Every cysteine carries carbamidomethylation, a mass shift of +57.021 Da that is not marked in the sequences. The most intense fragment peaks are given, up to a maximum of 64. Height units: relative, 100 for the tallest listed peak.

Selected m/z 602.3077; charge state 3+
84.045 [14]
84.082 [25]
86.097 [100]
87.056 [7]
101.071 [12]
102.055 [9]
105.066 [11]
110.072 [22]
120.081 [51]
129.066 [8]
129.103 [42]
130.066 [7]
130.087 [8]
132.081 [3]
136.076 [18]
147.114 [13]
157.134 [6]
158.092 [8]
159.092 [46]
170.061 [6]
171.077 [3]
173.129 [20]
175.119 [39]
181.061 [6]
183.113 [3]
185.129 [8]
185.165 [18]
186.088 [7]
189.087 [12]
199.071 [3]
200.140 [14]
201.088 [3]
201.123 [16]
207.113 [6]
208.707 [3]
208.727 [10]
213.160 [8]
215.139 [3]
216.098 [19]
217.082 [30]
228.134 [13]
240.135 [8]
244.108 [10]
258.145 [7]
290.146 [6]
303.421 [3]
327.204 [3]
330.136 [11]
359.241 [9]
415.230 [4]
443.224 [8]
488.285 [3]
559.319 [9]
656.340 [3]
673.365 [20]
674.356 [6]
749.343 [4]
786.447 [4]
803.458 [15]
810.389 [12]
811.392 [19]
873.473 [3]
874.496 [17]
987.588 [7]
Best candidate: SQNIVTDSSSLNAEAIR
Probability: 0.99
Alternative assignments: none in contention
Mods: none
Error: +2.8 ppm
Explained intensity: 34%
Cleavages seen: 10 of 16
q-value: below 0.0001
Taxon: Felis catus
Peak assignments:
mz,ion
86.10,immonium L/I
175.12,y1
673.37,y6
216.10,b2
84.05,immonium E-H2O
101.07,immonium Q
330.14,b3
559.32,y5
359.24,y3
102.06,immonium E
443.22,b4
158.09,y1-NH3
87.06,immonium N
415.23,a4
786.45,y7
199.07,b2-NH3
873.47,y8
656.34,y6-NH3
488.29,y4
327.20,NIV internal

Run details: In terms of species, the sample is from Felis catus. Experimental condition: material: brain tissue; health: healthy. Cleavage enzyme: trypsin. Tandem mass spectra were obtained on Q Exactive HF by means of HCD fragmentation.